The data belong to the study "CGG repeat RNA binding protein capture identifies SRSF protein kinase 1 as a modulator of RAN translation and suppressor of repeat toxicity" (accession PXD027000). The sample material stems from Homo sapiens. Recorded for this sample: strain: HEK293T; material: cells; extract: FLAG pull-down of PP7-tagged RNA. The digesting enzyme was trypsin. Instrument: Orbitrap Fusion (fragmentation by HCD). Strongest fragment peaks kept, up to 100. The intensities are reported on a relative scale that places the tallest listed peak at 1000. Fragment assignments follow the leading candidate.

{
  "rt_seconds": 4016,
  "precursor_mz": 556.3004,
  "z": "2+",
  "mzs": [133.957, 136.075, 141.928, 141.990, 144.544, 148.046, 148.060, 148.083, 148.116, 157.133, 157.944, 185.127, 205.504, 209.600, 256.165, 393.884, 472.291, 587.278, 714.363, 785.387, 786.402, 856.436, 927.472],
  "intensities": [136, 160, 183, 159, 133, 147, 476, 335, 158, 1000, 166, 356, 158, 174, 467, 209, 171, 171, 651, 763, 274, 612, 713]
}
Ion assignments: {"Imm-Y": 136.075, "a2": 157.133, "b2": 185.127, "b3": 256.165, "y6": 714.363, "y7": 785.387, "y8": 856.436, "y9": 927.472}
Candidate: ALAAAGYDVEK(+4), probability 85%
Modified residues: a SILAC label on K11
Molecular formula: C49H74[2H]4N12O17
Calculated monoisotopic mass: 1110.5859 Da
Precursor error: +0.3 ppm
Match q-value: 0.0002
Neutral mass: 1110.586 Da